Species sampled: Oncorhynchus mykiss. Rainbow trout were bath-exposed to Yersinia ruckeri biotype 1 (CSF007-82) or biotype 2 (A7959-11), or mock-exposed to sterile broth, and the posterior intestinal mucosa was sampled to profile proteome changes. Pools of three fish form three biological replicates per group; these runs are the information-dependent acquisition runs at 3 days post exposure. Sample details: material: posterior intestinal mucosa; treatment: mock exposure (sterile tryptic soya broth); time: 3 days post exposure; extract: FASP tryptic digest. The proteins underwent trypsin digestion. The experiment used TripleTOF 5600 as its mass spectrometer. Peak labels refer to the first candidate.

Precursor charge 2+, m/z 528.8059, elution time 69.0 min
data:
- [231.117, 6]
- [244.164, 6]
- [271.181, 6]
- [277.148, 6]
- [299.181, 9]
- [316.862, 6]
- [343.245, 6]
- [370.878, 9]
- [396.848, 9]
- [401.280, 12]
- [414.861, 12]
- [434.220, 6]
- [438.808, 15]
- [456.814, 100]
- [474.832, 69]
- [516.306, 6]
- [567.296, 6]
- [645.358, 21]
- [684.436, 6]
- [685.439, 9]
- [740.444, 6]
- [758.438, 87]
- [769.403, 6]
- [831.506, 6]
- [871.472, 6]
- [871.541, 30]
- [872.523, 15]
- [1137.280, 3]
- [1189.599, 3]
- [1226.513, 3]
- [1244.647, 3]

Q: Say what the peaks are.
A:
- 401.280: y3 +ILR
- 516.306: y4 +D
- 645.358: y5 +E
- 758.438: y6 +L
- 871.541: y7 +I
- 769.403: b7
- 740.444: y6-H2O
- 271.181: a3

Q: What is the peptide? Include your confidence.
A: NAILEDILR - firm, 99%

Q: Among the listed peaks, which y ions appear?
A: y3, y4, y5, y6 and y7.

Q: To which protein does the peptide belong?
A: Long-chain-fatty-acid--CoA ligase (A0A8C7U4A3), residues 692 to 700; number of other genes with the same peptide: 9.

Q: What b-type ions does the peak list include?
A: b7.

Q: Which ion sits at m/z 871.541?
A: m/z: 871.541 | Ion: y7 | Description: the last 7 residues (ILEDILR), charge 1+